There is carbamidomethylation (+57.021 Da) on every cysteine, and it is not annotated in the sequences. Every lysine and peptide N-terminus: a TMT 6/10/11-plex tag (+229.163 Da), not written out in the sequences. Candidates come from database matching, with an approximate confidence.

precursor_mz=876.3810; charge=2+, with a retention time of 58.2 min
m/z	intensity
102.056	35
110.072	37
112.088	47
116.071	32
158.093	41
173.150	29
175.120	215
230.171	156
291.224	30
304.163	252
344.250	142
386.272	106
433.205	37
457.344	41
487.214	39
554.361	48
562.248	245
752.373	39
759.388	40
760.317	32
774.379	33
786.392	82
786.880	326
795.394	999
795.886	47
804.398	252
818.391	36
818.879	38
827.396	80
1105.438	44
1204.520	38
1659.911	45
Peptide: RVS[+79.9663]FEM[+15.9949]DEEER
Estimated confidence: 99%
Modified residues: phosphorylation on S3 and oxidation on M6
Formula: C66[13C]4H112N18[15N]O29PS
Error: +2.2 ppm
Matched intensity: 36%
Cleavages seen: 5 of 10
Protein match: MICOS complex subunit Mic25 (Chchd6, Q91VN4)
Protein positions: 11-21
Species: Mus musculus
Observed mass: 1750.747 Da
Order taken from the database: V2-D7
Annotation: 175.120 = y1 +R, 304.163 = y2 +E, 433.205 = y3 +E, 562.248 = y4 +E, 386.272 = b1 +R, 158.093 = y1-NH3, 760.317 = y6-CH4SO, 554.361 = b3-H3PO4, 457.344 = a2, 827.396 = prec-H3PO4++, 102.056 = imm(E), 112.088 = imm(R-NH3), 230.171 = intact tag

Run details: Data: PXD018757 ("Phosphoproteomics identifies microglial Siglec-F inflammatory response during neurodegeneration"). The biological material was derived from Mus musculus. Recorded for this sample: method: TMT labelled, phosphopeptide enrichment, LC-MS/MS. The digest was prepared with trypsin. Note that fragmentation was by HCD.